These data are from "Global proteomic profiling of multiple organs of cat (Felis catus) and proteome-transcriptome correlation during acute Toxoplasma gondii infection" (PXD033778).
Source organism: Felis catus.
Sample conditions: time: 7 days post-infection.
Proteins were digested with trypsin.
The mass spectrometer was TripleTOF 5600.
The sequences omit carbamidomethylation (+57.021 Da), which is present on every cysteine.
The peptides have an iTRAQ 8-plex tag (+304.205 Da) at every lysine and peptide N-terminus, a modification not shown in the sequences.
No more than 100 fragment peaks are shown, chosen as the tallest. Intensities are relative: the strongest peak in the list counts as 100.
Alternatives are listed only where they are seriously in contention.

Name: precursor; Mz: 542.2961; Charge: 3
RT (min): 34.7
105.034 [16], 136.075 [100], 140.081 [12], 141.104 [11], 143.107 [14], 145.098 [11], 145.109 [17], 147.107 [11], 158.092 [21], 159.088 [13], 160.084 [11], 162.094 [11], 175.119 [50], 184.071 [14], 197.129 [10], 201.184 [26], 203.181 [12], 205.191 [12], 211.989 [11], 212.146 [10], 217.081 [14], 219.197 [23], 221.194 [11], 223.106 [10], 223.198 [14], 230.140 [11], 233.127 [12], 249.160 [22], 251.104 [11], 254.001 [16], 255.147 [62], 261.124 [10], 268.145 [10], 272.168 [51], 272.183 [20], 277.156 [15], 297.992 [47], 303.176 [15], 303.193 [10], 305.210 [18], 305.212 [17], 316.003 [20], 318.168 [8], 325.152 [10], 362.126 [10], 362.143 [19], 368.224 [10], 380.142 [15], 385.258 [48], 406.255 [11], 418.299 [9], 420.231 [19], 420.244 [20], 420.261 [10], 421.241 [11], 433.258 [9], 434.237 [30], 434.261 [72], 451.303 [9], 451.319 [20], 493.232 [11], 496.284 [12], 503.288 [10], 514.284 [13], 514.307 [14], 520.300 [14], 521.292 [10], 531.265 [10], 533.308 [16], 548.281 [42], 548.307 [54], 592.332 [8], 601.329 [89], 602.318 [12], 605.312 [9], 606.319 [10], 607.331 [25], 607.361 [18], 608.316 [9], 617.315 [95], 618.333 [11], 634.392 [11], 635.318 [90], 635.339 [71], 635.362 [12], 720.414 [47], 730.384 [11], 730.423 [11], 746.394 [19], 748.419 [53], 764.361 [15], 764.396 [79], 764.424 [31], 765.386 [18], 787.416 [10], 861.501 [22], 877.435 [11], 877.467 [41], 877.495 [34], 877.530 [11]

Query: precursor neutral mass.
By the relation M = (m/z − 1.00728) × 3, M is 1623.866 Da.

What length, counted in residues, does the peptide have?
It contains 11 residues.

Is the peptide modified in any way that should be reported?
Nope.

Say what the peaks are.
175.119 -> y(1)+ | 272.168 -> y(2)+ | 385.258 -> y(3)+ | 514.307 -> y(4)+ | 601.329 -> y(5)+ | 764.396 -> y(6)+ | 877.467 -> y(7)+ | 434.261 -> b(1)+ | 548.307 -> b(2)+ | 635.339 -> b(3)+ | 748.419 -> b(4)+ | 861.501 -> b(5)+ | 158.092 -> y(1)-NH3+ | 255.147 -> y(2)-NH3+ | 368.224 -> y(3)-NH3+ | 496.284 -> y(4)-H2O+ | 746.394 -> y(6)-H2O+ | 531.265 -> b(2)-NH3+ | 617.315 -> b(3)-H2O+ | 406.255 -> a(1)+ | 520.300 -> a(2)+ | 607.331 -> a(3)+ | 217.081 -> int. SE | 249.160 -> int. LY-CO | 251.104 -> int. YS | 277.156 -> int. LY | 493.232 -> int. LYSE | 136.075 -> imm(Y) | 305.212 -> cleaved tag

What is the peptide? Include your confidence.
ENSLLYSEIPR
Posterior probability: 0.99

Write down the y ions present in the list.
y1, y2, y3, y4, y5, y6 and y7.